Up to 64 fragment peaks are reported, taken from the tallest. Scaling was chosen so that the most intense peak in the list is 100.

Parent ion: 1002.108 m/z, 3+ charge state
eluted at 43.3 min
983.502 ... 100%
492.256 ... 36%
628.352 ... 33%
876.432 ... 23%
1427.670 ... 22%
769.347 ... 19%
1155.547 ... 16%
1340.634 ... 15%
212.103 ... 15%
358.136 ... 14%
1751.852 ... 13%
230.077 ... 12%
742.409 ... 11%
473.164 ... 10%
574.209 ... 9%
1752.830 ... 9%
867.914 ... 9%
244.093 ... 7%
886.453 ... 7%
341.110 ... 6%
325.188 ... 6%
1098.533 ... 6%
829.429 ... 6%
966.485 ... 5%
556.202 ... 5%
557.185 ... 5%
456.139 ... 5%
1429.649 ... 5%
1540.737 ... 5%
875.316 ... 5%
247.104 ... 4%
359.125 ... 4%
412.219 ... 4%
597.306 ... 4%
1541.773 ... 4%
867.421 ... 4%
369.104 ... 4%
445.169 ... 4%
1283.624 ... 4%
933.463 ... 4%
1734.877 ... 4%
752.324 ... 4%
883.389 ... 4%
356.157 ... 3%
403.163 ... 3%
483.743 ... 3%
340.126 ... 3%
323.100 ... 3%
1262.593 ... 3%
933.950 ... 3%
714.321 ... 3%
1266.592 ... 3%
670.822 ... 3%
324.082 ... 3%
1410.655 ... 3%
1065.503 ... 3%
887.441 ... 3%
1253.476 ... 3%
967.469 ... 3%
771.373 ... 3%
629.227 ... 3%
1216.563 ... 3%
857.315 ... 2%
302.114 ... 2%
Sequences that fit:
- NDQDTWDYTNPNLSGQGDPGSNPNK(gg)R	high, 99%
Mods: a diglycine remnant of ubiquitin on K25 | Matched intensity: 83% | Cleavages seen: 18 of 25 | Protein's organism: Homo sapiens | Order not fixed by the main ion series: N1-D2, W6-D7, Y8-T9, P11-N12, P23-R26
Marked peaks:
y4 628.352
y5 742.409
y6 829.429
y7 886.453
y8 983.502
y8²⁺ 492.256
y9 1098.533
y10 1155.547
y11 1283.624
y12 1340.634
y12²⁺ 670.822
y13 1427.670
y14 1540.737
y16 1751.852
y16²⁺ 876.432
y17²⁺ 933.463
y19²⁺ 1065.503
y22²⁺ 1266.592
b2 230.077
b3 358.136
b4 473.164
b5 574.209
b7 875.316
b10 1253.476
y8-NH3 966.485
y8-NH3²⁺ 483.743
y13-NH3 1410.655
y16-H2O²⁺ 867.421
y16-NH3²⁺ 867.914
b3-H2O 340.126
b3-NH3 341.110
b4-NH3 456.139
b5-H2O 556.202
b5-NH3 557.185
b7-H2O 857.315
a4 445.169
int. NP 212.103
int. DQ 244.093
int. WD 302.114
int. PNL 325.188
int. PGSN 356.157
int. DTW 403.163
int. PNLS 412.219

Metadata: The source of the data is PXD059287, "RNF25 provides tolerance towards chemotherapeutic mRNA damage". Derived from Homo sapiens. Experimental condition: strain: HAP1; material: cells; dose: 5 µM; time: 4 hours; extract: diGly (ubiquitin remnant) peptide enrichment. Digestion of the proteins employed trypsin. Fragmentation was carried out by HCD, with Q Exactive Plus as the instrument.